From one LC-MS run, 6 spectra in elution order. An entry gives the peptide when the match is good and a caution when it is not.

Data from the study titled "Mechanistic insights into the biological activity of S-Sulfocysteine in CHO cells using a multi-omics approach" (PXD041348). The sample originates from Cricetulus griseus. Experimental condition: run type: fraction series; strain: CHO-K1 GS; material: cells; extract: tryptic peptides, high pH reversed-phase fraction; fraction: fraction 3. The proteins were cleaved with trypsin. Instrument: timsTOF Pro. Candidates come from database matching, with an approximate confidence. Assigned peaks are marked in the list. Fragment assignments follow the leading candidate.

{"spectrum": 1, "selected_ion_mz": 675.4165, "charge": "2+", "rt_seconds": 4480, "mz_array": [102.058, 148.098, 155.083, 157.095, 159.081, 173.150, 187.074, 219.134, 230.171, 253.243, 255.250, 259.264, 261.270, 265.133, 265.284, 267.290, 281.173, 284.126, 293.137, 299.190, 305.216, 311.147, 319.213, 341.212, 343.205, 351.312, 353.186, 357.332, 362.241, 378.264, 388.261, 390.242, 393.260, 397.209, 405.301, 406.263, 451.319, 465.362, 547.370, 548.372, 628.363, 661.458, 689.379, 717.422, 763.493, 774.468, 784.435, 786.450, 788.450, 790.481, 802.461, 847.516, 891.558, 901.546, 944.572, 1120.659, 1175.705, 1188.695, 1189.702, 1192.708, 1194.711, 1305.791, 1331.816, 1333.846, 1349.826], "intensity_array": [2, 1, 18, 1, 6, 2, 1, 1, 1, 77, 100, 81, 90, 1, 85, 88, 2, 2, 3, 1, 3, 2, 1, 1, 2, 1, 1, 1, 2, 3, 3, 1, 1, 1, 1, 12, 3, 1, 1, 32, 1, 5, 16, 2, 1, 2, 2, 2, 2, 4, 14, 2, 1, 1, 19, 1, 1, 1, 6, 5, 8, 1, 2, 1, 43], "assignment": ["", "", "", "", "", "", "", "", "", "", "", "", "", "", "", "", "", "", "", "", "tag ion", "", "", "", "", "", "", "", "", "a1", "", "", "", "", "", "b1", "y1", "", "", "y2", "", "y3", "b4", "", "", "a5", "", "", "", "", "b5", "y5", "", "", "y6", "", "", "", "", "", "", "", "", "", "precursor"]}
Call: [TMTpro]-TPGEIPK[TMTpro] - 60%

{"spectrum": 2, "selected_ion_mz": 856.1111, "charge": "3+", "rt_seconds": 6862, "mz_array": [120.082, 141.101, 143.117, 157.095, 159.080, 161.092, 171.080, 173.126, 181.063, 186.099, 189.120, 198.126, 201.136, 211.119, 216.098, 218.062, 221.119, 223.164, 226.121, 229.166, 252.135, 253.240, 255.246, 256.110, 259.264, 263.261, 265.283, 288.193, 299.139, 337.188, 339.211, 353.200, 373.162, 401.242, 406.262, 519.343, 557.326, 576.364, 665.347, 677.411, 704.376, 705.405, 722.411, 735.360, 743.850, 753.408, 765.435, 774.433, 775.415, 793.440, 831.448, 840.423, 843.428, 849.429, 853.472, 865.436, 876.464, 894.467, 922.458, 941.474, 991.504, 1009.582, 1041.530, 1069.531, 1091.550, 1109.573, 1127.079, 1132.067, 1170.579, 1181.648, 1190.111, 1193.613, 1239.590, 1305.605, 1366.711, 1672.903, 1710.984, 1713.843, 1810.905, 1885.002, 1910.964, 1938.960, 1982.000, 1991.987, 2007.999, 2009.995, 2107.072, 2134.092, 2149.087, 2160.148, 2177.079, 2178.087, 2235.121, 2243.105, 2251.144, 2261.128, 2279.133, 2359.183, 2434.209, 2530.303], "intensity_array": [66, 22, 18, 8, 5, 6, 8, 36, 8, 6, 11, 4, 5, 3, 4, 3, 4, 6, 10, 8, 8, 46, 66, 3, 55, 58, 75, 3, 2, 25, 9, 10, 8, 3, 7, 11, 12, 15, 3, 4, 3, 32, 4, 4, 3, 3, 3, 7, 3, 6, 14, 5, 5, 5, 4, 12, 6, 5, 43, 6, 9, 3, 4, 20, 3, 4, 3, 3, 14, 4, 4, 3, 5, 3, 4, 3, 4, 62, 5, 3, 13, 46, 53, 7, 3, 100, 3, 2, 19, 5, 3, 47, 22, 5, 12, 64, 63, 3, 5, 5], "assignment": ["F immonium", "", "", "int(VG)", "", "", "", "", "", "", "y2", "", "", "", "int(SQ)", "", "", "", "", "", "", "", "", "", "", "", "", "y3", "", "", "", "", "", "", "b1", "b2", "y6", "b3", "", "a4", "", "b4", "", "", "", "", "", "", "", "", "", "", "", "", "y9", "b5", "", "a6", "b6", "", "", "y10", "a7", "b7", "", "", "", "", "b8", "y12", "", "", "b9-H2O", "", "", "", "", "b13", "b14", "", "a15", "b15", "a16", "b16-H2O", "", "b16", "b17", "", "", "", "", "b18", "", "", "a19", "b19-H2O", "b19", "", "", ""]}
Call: [TMTpro]-TLGEC[Carbamidomethyl]GFTSQTARPQAPATVGL - 99%
Mods: a TMTpro tag on the N-terminus and carbamidomethylation on C5
Bonds covered: 18 of 21

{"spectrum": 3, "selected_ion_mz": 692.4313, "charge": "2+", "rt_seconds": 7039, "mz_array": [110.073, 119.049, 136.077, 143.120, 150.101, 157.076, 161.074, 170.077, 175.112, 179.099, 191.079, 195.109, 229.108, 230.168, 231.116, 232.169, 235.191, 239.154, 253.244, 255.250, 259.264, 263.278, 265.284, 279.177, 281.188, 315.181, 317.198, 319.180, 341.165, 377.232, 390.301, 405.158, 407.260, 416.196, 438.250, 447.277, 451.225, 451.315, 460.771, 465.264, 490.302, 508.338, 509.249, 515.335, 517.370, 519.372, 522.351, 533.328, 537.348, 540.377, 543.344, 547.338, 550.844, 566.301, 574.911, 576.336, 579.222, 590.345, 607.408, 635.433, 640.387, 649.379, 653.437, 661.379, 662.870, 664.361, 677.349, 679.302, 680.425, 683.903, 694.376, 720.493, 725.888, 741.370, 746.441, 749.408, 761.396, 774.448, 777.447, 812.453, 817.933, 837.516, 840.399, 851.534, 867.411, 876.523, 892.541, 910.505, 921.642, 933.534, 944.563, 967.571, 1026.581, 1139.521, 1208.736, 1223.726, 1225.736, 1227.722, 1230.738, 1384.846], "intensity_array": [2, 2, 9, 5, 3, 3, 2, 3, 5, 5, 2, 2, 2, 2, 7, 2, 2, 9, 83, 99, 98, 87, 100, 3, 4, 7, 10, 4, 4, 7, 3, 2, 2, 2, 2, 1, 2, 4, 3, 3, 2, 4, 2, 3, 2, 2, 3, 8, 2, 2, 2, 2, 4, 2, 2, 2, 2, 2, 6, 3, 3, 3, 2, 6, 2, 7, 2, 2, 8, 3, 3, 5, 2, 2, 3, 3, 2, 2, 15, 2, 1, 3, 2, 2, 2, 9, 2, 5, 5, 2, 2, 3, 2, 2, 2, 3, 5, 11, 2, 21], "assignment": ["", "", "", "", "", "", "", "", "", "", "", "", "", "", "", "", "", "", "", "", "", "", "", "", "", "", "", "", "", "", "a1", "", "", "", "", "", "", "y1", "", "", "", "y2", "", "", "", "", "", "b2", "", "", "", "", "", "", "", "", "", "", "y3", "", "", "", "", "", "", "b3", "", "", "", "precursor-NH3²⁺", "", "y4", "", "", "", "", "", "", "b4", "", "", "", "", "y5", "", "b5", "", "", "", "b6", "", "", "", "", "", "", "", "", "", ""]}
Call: [TMTpro]-IDMIVGK[TMTpro] - 60%

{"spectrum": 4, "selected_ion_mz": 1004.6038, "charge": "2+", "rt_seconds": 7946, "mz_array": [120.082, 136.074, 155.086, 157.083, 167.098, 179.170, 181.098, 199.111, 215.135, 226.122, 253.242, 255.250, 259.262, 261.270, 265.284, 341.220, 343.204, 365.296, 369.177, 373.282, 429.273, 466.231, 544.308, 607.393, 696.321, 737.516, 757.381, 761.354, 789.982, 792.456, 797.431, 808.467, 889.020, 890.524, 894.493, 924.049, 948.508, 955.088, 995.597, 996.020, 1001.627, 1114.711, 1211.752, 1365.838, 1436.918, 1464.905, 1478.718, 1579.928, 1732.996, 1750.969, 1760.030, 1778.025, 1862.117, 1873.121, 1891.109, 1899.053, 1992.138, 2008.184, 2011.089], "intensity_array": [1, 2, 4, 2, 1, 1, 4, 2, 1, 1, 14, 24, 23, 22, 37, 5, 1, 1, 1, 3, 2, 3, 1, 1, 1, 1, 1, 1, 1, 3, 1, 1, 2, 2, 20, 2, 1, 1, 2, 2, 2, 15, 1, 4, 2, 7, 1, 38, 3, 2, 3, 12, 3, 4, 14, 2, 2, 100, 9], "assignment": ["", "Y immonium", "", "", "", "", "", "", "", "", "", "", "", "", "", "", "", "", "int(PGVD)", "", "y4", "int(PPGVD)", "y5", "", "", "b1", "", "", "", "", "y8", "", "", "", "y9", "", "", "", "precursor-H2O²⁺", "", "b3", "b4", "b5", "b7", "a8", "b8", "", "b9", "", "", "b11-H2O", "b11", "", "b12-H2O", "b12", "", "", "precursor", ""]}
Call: [TMTpro]-K[TMTpro]YTLPPGVDPTLV - 99%
Mods: a TMTpro tag on the N-terminus and a TMTpro tag on K1
Bonds covered: 9 of 12

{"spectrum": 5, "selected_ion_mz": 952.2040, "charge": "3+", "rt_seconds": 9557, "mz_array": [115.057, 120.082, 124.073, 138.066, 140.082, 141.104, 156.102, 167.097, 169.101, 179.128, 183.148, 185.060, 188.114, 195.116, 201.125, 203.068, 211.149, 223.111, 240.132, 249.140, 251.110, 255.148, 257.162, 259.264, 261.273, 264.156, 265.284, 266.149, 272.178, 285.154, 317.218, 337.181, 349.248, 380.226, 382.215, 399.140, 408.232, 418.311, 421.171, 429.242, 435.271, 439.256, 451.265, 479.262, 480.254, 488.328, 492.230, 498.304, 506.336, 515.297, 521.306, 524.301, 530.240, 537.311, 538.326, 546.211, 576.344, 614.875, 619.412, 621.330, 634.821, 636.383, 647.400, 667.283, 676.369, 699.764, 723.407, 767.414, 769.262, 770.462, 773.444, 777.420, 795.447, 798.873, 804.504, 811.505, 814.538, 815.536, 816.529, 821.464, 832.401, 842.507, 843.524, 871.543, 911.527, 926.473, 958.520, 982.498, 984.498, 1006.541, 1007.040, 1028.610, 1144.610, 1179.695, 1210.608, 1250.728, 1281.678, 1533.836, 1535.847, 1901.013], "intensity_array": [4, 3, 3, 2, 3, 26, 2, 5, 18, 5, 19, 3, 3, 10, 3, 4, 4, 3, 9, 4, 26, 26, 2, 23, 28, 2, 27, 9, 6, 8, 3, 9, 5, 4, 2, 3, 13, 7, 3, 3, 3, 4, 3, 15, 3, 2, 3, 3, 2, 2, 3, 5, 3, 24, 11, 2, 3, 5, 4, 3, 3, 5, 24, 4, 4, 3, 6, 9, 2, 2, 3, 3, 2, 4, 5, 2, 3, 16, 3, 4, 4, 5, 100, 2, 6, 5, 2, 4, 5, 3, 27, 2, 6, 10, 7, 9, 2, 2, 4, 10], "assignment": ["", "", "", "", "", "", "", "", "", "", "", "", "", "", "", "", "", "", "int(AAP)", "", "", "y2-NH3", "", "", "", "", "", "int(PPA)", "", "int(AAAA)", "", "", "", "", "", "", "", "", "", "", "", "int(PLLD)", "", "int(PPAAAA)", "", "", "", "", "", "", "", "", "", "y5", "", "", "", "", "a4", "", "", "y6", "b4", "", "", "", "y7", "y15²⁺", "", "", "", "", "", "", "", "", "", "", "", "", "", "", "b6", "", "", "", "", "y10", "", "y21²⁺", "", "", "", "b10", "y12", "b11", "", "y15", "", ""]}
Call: [TMTpro]-LSAAPVPPAAAAPLLDLGSDSVPPAPR - 90%
Mods: a TMTpro tag on the N-terminus
Bonds covered: 10 of 26

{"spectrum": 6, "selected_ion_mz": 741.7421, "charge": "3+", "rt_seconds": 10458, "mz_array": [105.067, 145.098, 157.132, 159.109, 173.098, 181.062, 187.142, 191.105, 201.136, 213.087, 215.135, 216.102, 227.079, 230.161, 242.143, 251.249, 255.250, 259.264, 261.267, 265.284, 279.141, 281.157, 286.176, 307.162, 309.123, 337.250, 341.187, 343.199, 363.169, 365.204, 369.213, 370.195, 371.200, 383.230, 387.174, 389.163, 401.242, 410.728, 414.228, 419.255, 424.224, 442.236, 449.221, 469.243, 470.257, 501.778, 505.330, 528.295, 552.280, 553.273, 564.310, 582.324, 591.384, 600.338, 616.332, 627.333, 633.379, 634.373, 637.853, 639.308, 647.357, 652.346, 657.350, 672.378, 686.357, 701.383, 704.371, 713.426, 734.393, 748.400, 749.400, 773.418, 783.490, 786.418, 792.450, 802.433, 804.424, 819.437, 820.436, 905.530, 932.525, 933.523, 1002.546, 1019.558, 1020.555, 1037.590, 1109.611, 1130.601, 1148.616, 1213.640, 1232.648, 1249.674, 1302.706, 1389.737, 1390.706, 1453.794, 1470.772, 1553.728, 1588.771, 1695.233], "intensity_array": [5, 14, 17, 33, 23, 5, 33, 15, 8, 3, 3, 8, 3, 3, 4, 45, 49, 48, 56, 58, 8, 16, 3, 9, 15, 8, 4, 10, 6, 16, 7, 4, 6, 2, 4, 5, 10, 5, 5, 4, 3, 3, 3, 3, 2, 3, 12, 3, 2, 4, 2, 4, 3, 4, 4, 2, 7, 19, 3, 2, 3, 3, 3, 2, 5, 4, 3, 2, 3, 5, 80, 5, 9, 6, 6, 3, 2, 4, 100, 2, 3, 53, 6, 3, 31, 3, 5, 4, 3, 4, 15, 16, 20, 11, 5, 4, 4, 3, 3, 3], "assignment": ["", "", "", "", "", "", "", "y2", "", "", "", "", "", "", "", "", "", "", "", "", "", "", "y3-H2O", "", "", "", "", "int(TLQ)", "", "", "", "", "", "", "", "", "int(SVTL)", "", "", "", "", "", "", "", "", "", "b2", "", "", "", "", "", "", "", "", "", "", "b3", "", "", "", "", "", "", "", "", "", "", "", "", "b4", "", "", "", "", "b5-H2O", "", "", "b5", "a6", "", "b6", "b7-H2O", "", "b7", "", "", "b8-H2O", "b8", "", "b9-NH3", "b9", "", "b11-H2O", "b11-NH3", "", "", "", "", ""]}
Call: [TMTpro]-SLEDALSQTASVTLQAITA - 99%
Mods: a TMTpro tag on the N-terminus
Bonds covered: 9 of 18